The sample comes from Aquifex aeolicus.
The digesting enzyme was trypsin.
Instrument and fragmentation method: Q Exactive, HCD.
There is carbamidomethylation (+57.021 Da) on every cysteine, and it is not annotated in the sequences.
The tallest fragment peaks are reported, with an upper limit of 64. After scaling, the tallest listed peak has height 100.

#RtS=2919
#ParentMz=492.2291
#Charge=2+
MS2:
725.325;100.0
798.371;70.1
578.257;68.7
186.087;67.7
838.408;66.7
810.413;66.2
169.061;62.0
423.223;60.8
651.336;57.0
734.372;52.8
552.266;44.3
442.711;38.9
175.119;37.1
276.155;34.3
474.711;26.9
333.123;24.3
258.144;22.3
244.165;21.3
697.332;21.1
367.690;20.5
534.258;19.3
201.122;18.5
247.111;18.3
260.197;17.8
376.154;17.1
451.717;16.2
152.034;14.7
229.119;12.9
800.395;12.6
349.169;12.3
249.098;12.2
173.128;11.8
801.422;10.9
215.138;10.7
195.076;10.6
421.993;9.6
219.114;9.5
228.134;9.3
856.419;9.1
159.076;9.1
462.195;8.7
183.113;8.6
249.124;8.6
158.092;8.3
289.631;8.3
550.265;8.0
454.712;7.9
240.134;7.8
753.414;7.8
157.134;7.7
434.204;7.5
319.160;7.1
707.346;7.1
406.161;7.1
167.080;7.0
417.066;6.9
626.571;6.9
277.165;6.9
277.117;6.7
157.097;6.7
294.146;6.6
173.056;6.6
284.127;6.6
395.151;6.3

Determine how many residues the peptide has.
Peptide length = 8 residues.

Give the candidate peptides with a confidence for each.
{"GQM[Oxidation]VEFEK": "secure"}

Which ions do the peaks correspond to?
798.371 -> y6, 186.087 -> b2, 169.061 -> b2-NH3, 423.223 -> y3, 651.336 -> y5, 734.372 -> y6-CH4SO, 552.266 -> y4, 276.155 -> y2, 333.123 -> b3, 258.144 -> y2-H2O, 534.258 -> y4-H2O, 376.154 -> int M[Oxidation]VE, 158.092 -> a2, 454.712 -> y7-H2O 2+, 406.161 -> int EFE